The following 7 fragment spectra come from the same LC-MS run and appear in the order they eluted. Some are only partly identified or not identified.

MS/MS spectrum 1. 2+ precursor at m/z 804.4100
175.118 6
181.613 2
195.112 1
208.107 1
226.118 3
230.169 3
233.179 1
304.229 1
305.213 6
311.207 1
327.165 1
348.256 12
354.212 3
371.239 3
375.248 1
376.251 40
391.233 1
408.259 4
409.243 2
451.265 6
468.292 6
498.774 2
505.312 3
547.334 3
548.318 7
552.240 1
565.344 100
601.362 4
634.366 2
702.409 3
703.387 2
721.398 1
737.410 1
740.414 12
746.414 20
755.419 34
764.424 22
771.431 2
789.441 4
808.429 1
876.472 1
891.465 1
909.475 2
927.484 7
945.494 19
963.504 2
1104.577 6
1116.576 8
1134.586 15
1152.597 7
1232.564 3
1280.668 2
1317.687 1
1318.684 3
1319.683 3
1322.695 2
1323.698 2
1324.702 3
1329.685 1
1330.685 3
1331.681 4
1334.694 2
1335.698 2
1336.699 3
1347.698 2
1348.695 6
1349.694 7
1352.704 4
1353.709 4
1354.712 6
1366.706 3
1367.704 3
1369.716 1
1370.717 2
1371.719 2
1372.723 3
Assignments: {"175.118": "y1", "195.112": "int(PP)", "226.118": "int(PQ)", "305.213": "intact tag", "327.165": "int(PQT)", "348.256": "a1", "354.212": "y3-NH3", "371.239": "y3", "376.251": "b1", "391.233": "int(PPPV)", "451.265": "y4-NH3", "468.292": "y4", "548.318": "y5-NH3", "565.344": "y5", "601.362": "b3", "634.366": "y6-H3PO4", "702.409": "b4", "721.398": "y7-H3PO4", "755.419": "parent-H3PO4^2", "771.431": "b5-H2O", "789.441": "b5", "808.429": "y8-H3PO4", "876.472": "b6", "909.475": "y9-H3PO4", "945.494": "b7-H3PO4", "1134.586": "y11-H3PO4", "1232.564": "y11"}
Rank 1: [TMTpro]-APQTSSS[Phospho]PPPVR
Match confidence: almost certain
Lower-ranked matches: none
Share of listed intensity explained: 60%; Bond coverage: 9 of 11; Species: Homo sapiens; Observed mass: 1606.805 Da

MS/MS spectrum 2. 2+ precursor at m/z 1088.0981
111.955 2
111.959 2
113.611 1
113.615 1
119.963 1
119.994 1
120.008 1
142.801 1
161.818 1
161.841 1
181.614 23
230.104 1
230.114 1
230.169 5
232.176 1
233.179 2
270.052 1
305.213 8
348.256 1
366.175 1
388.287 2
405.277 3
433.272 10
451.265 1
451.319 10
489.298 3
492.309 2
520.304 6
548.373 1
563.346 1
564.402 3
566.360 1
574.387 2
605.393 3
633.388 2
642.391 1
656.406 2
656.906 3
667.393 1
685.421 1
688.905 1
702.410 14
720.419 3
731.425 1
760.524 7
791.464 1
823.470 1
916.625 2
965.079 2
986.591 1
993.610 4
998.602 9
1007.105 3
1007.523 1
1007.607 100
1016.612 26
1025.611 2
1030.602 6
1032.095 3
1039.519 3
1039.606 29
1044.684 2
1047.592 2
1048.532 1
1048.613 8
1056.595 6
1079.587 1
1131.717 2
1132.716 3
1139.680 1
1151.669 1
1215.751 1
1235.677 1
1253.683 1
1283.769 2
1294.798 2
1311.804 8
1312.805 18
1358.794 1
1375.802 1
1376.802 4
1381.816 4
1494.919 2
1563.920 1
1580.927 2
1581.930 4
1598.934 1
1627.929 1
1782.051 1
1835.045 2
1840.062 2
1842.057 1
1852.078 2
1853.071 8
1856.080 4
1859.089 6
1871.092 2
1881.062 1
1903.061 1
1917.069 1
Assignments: {"305.213": "intact tag", "405.277": "a1", "433.272": "b1", "451.319": "y1", "492.309": "a2", "520.304": "b2", "564.402": "y2", "566.360": "y7^2", "605.393": "a3", "633.388": "b3", "702.410": "b4-H3PO4", "760.524": "y4", "916.625": "y5", "1044.684": "y6", "1079.587": "parent-NH3^2", "1131.717": "y7", "1311.804": "y9-CH4SO", "1375.802": "y9"}
Rank 1: [TMTpro]-QSLS[Phospho]PM[Oxidation]SQRPVLK[TMTpro]
Match confidence: almost certain
Lower-ranked matches: none
Share of listed intensity explained: 19%; Bond coverage: 10 of 12; Species: Homo sapiens; Observed mass: 2174.182 Da

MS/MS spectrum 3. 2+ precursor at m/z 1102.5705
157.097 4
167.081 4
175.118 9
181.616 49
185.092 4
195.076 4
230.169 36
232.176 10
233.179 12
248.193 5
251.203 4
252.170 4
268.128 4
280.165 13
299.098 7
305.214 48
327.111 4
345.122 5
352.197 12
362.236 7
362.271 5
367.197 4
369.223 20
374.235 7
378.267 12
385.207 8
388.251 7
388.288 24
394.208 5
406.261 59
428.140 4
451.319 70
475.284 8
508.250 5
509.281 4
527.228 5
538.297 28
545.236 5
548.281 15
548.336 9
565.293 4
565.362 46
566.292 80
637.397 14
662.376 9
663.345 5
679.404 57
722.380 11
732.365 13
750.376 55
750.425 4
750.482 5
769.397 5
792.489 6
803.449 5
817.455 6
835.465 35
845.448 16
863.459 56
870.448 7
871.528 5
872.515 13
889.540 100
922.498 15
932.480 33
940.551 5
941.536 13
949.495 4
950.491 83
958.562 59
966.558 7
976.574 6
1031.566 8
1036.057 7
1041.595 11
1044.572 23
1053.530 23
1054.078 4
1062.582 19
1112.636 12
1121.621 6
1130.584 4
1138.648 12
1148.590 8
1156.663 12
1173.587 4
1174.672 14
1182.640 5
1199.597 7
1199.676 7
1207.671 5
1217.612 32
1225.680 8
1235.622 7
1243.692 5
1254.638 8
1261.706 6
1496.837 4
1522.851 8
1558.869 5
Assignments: {"157.097": "int(PS-CO)", "167.081": "int(PS-H2O)", "185.092": "int(PS)", "305.214": "intact tag", "327.111": "int(C[Carbamidomethyl]PS-H2O)", "345.122": "int(C[Carbamidomethyl]PS)", "378.267": "a1", "385.207": "int(PSLS)", "406.261": "b1", "451.319": "y1", "538.297": "a2", "548.281": "b2-H2O", "548.336": "y2-NH3", "565.362": "y2", "566.292": "b2", "662.376": "y3-NH3", "663.345": "b3", "679.404": "y3", "722.380": "a4", "732.365": "b4-H2O", "750.376": "b4", "792.489": "y4", "835.465": "a5", "845.448": "b5-H2O", "863.459": "b5", "872.515": "y5-NH3", "889.540": "y5", "922.498": "a6", "932.480": "b6-H2O", "950.491": "b6", "958.562": "y6-H3PO4", "1130.584": "b8-H2O", "1148.590": "b8", "1156.663": "y8-H3PO4", "1217.612": "b9-H3PO4", "1243.692": "y9-H3PO4", "1254.638": "y8"}
Rank 1: [TMTpro]-TC[Carbamidomethyl]PSLSPTS[Phospho]PLNNK[TMTpro]
Match confidence: highly likely
Lower-ranked matches: none
Share of listed intensity explained: 64%; Bond coverage: 12 of 13; Species: Homo sapiens; Observed mass: 2203.126 Da

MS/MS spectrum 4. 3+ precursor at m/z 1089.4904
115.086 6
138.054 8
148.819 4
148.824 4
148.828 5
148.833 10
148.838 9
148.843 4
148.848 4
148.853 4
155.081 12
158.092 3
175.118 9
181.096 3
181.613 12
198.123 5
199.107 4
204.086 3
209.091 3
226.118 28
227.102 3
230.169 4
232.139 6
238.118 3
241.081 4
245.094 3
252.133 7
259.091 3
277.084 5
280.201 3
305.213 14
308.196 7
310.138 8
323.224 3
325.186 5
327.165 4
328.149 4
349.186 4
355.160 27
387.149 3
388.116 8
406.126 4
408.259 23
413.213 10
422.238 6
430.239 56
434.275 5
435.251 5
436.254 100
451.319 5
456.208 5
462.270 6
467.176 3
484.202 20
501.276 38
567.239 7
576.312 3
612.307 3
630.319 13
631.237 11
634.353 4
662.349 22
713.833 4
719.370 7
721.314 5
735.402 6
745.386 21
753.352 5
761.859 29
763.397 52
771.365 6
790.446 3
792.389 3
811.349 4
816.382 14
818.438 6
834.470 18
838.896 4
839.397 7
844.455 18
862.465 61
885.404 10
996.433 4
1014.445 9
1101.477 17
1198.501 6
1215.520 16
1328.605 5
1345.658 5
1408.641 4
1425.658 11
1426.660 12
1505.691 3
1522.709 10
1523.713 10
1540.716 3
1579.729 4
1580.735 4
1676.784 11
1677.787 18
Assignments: {"155.081": "int(PG)", "158.092": "y1-NH3", "175.118": "y1", "181.096": "int(PT-H2O)", "198.123": "int(PQ-CO)", "199.107": "int(PT)", "209.091": "int(PE-H2O)", "226.118": "int(PQ)", "227.102": "int(PE)", "232.139": "y2", "241.081": "int(EE-H2O)", "245.094": "int(M[Oxidation]P)", "252.133": "int(PGP)", "259.091": "int(EE)", "277.084": "int(EM[Oxidation])", "305.213": "intact tag", "308.196": "int(PPL)", "310.138": "int(PET-H2O)", "325.186": "int(VPQ)", "327.165": "int(APTG)", "328.149": "int(PET)", "349.186": "int(PGPP)", "355.160": "int(PQE)", "387.149": "int(QEE)", "388.116": "int(EEM[Oxidation]-H2O)", "406.126": "int(EEM[Oxidation])", "408.259": "a1", "413.213": "y4-NH3", "422.238": "int(PPLN)", "430.239": "y4", "436.254": "b1", "462.270": "int(PGPPL)", "484.202": "int(PQEE)", "501.276": "y5", "576.312": "int(PGPPLN)", "612.307": "y6-H2O", "630.319": "y6", "631.237": "int(PQEEM[Oxidation])", "634.353": "a3", "662.349": "b3", "735.402": "a4", "745.386": "b4-H2O", "761.859": "y15-H3PO4^2", "763.397": "b4", "816.382": "y8", "834.470": "a5", "838.896": "y17-H3PO4^2", "839.397": "y17-H3PO4^2+i", "844.455": "b5-H2O", "862.465": "b5", "885.404": "y9-H3PO4", "1014.445": "y10-H3PO4", "1101.477": "y11-H3PO4", "1215.520": "y12-H3PO4", "1328.605": "y13-H3PO4", "1345.658": "b9", "1425.658": "y14-H3PO4", "1426.660": "y14-H3PO4+i", "1522.709": "y15-H3PO4", "1523.713": "y15-H3PO4+i", "1579.729": "y16-H3PO4", "1580.735": "y16-H3PO4+i", "1676.784": "y17-H3PO4", "1677.787": "y17-H3PO4+i"}
Rank 1: [TMTpro]-MPETVPQEEM[Oxidation]PGPPLNSES[Phospho]GEEAPTGR
Match confidence: highly likely
Lower-ranked matches: none
Share of listed intensity explained: 83%; Bond coverage: 11 of 26; Species: Homo sapiens; Observed mass: 3265.449 Da

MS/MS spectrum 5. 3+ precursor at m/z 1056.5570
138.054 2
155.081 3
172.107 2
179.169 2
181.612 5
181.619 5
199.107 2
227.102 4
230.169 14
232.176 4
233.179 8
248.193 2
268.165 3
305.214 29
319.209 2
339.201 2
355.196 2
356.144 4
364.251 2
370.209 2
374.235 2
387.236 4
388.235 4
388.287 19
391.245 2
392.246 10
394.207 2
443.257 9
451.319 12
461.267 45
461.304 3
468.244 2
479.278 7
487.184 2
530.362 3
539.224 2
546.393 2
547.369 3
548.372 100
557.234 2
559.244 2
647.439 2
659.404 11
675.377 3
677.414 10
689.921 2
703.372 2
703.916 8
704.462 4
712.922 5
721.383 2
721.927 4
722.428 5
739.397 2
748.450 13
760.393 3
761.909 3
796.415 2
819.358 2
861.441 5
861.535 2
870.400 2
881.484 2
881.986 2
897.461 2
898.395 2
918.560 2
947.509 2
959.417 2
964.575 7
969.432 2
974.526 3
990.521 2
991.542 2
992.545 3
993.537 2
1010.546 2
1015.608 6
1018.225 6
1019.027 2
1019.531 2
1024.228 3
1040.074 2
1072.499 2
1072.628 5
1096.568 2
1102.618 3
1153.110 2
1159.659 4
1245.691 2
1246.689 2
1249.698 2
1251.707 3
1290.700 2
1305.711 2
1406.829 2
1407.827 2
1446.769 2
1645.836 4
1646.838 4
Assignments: {"155.081": "int(GP)", "199.107": "int(PE-CO)", "227.102": "int(PE)", "268.165": "int(PGL)", "305.214": "intact tag", "339.201": "int(PGLA)", "356.144": "int(PEE)", "364.251": "a1", "392.246": "b1", "451.319": "y1", "461.267": "b2-H3PO4", "468.244": "int(PGLAE)", "487.184": "int(PEEM)", "530.362": "y2-H2O", "546.393": "int(LK[TMTpro])", "548.372": "y2", "559.244": "b2", "647.439": "int(TLK[TMTpro])", "659.404": "y3-H2O", "677.414": "y3", "704.462": "int(GTLK[TMTpro])", "712.922": "b8-H3PO4^2", "721.383": "b4-H3PO4", "748.450": "y4", "761.909": "b8^2", "819.358": "b4", "861.535": "y5", "918.560": "y6", "959.417": "b6-H2O", "964.575": "int(PYGTLK[TMTpro])", "1015.608": "y7", "1072.499": "b7-H2O", "1072.628": "y8", "1159.659": "y9", "1290.700": "y10", "1645.836": "y13", "1646.838": "y13+i"}
Rank 1: [TMTpro]-SS[Phospho]PYGTLK[TMTpro]PEEMSGPGLAEPK[TMTpro]
Match confidence: more likely than not
Lower-ranked matches: [TMTpro]-SSPYGT[Phospho]LK[TMTpro]PEEMSGPGLAEPK[TMTpro] [less likely]
Species: Homo sapiens; Observed mass: 3166.649 Da

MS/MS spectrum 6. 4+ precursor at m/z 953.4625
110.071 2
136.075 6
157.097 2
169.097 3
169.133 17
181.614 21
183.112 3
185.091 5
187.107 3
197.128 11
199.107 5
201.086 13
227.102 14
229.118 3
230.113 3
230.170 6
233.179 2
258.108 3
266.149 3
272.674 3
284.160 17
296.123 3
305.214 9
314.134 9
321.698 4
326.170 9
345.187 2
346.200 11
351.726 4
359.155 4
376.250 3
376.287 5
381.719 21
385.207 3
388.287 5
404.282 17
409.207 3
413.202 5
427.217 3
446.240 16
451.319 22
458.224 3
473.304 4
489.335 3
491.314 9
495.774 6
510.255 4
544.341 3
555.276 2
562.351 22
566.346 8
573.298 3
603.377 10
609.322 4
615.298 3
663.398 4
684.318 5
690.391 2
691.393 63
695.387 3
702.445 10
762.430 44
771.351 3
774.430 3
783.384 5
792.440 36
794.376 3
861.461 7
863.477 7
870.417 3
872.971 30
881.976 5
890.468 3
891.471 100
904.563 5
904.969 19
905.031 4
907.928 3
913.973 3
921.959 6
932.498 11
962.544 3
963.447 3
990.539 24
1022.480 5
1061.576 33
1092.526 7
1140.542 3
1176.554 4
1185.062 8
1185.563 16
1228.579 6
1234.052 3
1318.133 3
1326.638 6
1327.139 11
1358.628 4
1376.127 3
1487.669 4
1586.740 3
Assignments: {"110.071": "imm. H", "157.097": "int(SP-CO)", "169.097": "int(AP)", "169.133": "int(PV-CO)", "185.091": "int(SP)", "187.107": "int(VS)", "197.128": "int(PV)", "199.107": "int(PE-CO)", "201.086": "int(AE)", "227.102": "int(PE)", "229.118": "int(EV)", "230.113": "int(TQ)", "258.108": "int(QE)", "266.149": "int(PVS-H2O)", "284.160": "int(PVS)", "296.123": "int(SPE-H2O)", "305.214": "intact tag", "314.134": "int(SPE)", "326.170": "int(PEV)", "359.155": "int(TQE)", "376.287": "a1", "404.282": "b1", "413.202": "int(VSPE)", "427.217": "int(PEVT)", "451.319": "y1", "458.224": "int(EVTQ)", "473.304": "b2-H2O", "491.314": "b2", "510.255": "int(PVSPE)", "544.341": "b3-H2O", "555.276": "int(PEVTQ)", "562.351": "b3", "566.346": "y2", "609.322": "int(PVSPEV)", "615.298": "y8-H3PO4^2", "663.398": "a4", "684.318": "int(PEVTQE)", "691.393": "b4", "695.387": "y3", "762.430": "b5", "774.430": "y4-H2O", "792.440": "y4", "861.461": "y5-H3PO4", "863.477": "a6", "891.471": "b6", "907.928": "y13-H3PO4^2", "932.498": "y6-H3PO4", "962.544": "a7", "990.539": "b7", "1022.480": "y15-H3PO4^2", "1061.576": "b8", "1092.526": "y7-H3PO4", "1185.062": "y18-H3PO4^2", "1185.563": "y18-H3PO4^2+i", "1228.579": "y19-H3PO4^2", "1234.052": "y18^2", "1326.638": "y21-H3PO4^2", "1327.139": "y21-H3PO4^2+i", "1358.628": "y9-H3PO4", "1487.669": "y10-H3PO4", "1586.740": "y11-H3PO4"}
Rank 1: [TMTpro]-VSAEAEVAPVSPEVTQEVVEEHC[Carbamidomethyl]AS[Phospho]PEDK[TMTpro]
Match confidence: almost certain
Lower-ranked matches: none
Share of listed intensity explained: 73%; Bond coverage: 13 of 28; Species: Homo sapiens; Observed mass: 3809.821 Da

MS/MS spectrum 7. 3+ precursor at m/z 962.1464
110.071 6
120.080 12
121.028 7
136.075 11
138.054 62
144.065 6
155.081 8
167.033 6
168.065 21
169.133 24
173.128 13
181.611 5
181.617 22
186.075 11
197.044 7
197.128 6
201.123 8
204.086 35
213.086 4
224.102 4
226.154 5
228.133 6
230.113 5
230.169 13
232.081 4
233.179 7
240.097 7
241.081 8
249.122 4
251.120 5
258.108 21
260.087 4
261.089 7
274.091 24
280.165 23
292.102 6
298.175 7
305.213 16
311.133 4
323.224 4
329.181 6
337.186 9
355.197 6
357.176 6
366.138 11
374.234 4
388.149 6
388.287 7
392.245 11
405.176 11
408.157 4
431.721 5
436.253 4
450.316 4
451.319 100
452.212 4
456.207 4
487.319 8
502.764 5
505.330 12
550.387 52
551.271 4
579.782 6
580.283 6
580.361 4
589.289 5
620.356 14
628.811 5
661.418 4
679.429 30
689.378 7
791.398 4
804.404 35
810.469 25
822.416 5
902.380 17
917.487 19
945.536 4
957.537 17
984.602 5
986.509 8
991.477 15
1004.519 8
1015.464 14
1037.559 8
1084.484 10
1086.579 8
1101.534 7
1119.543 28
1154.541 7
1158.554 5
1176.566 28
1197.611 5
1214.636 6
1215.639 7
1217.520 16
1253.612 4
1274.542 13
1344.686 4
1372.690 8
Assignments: {"120.080": "imm. F", "155.081": "int(GP)", "169.133": "int(PV-CO)", "173.128": "int(LS-CO)", "197.128": "int(PV)", "201.123": "int(LS)", "228.133": "int(VQ)", "230.113": "int(QE-CO)", "240.097": "int(QE-H2O)", "258.108": "int(QE)", "260.087": "int(SDG)", "261.089": "int(ME)", "280.165": "int(PVT-H2O)", "298.175": "int(PVT)", "305.213": "intact tag", "329.181": "int(TVQ)", "355.197": "int(GPVT)", "357.176": "int(VQE)", "392.245": "b1", "405.176": "int(QEF)", "408.157": "int(EFM)", "451.319": "y1", "487.319": "b2-H2O", "505.330": "b2", "550.387": "y2", "620.356": "b3", "661.418": "y3-H2O", "679.429": "y3", "689.378": "b4-H3PO4", "804.404": "b5-H3PO4", "810.469": "y4", "902.380": "b5", "917.487": "b6-H3PO4", "957.537": "y5", "1004.519": "b7-H3PO4", "1015.464": "b6", "1084.484": "b7-H2O", "1086.579": "y6", "1119.543": "b8-H3PO4", "1176.566": "b9-H3PO4", "1197.611": "y7-NH3", "1214.636": "y7", "1215.639": "y7+i", "1217.520": "b8", "1274.542": "b9", "1372.690": "b11-H3PO4"}
Rank 1: [TMTpro]-SLDS[Phospho]DLSDGPVTVQEFMEVK[TMTpro]
Match confidence: almost certain
Lower-ranked matches: none
Share of listed intensity explained: 61%; Bond coverage: 14 of 19; Species: Homo sapiens; Observed mass: 2883.417 Da

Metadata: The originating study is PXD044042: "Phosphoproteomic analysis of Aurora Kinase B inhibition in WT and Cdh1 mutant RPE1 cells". The sample comes from Homo sapiens. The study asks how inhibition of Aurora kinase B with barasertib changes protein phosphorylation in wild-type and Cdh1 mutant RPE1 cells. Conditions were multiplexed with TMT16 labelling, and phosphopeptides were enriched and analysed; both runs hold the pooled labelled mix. Proteins were subjected to digestion with trypsin. Spectra were recorded on Orbitrap Eclipse using HCD fragmentation.